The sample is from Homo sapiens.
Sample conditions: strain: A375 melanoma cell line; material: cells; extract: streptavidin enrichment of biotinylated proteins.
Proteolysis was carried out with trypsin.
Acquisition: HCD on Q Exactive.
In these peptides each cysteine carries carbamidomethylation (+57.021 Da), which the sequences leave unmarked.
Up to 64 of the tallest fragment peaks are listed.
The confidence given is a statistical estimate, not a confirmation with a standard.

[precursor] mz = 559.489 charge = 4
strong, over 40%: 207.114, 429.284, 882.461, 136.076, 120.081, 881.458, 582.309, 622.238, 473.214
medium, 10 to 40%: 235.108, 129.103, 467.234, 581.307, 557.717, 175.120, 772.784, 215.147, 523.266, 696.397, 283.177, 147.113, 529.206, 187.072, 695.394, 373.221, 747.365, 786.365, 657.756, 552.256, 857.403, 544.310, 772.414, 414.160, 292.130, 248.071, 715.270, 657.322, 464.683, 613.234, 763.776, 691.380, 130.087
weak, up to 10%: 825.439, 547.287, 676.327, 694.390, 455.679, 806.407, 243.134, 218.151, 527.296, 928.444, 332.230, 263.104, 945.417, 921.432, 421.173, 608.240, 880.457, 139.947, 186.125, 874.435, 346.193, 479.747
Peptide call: EREHCDTEGEADDFDPGKK
Confidence: 99%
Mods: only the fixed ones | Elemental formula: C90H135N27O38S | Calculated mass: 2233.9182 Da | Protein: Bromodomain-containing protein 9 (BRD9, Q9H8M2) | Position in protein: 97-115 | Organism: Homo sapiens | Measured neutral mass: 2233.927 Da
Peak labels:
- y(1), 147.113
- y(3), 332.230
- y(4), 429.284
- y(4)^2+, 215.147
- y(5), 544.310
- y(6), 691.380
- y(6)^2+, 346.193
- y(7), 806.407
- y(8), 921.432
- b(4), 552.256
- b(6)^2+, 414.160
- b(7)^2+, 464.683
- b(8)^2+, 529.206
- b(9)^2+, 557.717
- b(10)^2+, 622.238
- b(11)^2+, 657.756
- b(12)^2+, 715.270
- b(13)^2+, 772.784
- y(1)-H2O, 129.103
- y(1)-NH3, 130.087
- b(7)-H2O^2+, 455.679
- b(10)-H2O^2+, 613.234
- b(13)-H2O^2+, 763.776
- PGK internal, 283.177
- immonium F, 120.081